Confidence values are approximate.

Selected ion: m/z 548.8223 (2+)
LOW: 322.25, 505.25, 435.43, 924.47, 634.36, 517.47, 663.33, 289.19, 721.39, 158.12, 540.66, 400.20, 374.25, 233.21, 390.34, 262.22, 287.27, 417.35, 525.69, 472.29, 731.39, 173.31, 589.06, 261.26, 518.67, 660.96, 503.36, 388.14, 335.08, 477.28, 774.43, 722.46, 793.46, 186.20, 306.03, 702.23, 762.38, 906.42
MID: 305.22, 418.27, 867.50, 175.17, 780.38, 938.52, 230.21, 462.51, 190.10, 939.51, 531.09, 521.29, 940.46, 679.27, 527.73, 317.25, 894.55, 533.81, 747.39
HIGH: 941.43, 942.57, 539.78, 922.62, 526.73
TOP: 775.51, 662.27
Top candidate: [TMT6plex]-STMLLFR
Chance of being right: 0.95
Runners-up: none
Elemental formula: C47[13C]4H86N11[15N]O12S; Monoisotopic mass: 1095.6313 Da; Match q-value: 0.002; Source protein: Narbonolide/10-deoxymethynolide synthase PikA1 (PAPYR_8948, A0ABQ8U9J5); Location: 280-286
Peak labels: [(775.51, "b5"), (662.27, "b4"), (539.78, "prec-H2O²⁺"), (922.62, "b6"), (305.22, "y2-NH3"), (418.27, "b2"), (175.17, "y1"), (780.38, "y6"), (521.29, "a3"), (317.25, "b1"), (894.55, "a6"), (322.25, "y2"), (435.43, "y3"), (634.36, "a4"), (663.33, "b4 isotope"), (289.19, "a1"), (158.12, "y1-NH3"), (400.20, "b2-H2O"), (390.34, "a2")]

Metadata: Source organism: Paratrimastix pyriformis. Sample details: material: cells; tmt channels: differential centrifugation subcellular fractions (LOPIT). Enzyme: trypsin. Spectra from Orbitrap Fusion, fragmentation method CID. Fragment tolerance: 0.5 m/z.